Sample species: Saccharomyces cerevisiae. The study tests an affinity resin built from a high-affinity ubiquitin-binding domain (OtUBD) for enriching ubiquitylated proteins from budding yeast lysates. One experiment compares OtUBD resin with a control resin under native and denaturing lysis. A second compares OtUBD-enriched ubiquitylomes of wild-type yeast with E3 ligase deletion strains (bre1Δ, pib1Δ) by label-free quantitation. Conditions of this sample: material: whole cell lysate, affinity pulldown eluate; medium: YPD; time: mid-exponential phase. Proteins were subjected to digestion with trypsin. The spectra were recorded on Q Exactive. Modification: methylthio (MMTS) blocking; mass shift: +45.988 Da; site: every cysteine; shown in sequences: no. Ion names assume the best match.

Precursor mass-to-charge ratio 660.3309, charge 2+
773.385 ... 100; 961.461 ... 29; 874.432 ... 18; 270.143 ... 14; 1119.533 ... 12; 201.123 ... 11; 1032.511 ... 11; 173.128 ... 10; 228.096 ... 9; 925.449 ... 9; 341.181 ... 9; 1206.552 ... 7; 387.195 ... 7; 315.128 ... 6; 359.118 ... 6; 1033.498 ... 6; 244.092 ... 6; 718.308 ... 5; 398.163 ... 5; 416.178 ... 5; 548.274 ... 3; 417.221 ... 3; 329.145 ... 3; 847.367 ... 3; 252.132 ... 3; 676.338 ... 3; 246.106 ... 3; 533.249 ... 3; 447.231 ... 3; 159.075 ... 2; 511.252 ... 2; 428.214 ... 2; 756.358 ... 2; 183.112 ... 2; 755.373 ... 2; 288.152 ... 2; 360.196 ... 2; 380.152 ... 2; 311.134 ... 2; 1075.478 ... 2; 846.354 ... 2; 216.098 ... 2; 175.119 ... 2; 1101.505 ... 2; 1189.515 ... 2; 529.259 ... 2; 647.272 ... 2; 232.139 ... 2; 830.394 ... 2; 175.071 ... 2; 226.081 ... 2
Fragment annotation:
y1 175.119
y2 232.139
y3 360.196
y4 447.231
y5 548.274
y6 676.338
y7 773.385
y7 2+ 387.195
y8 874.432
y9 961.461
y10 1032.511
y11 1119.533
y12 1206.552
b2 201.123
b3 288.152
y7-H2O 755.373
y7-NH3 756.358
y11-H2O 1101.505
b2-H2O 183.112
b3-H2O 270.143
b4-H2O 341.181
b5-H2O 428.214
b6-H2O 529.259
a2 173.128
internal SA 159.075
internal SS 175.071
internal SQ 216.098
internal SSA-H2O 228.096
internal SSA 246.106
Candidates:
1) ISSASTPQTSQGR [confident]
Chemical formula: C52H90N18O22
Precursor error: -0.3 ppm
Matched intensity: 78%
Source protein: LAS seventeen-binding protein 3 (LSB3, P43603)
Protein positions: 379-391
Organism: Saccharomyces cerevisiae
Measured neutral mass: 1318.647 Da
Stretches of unproven order: none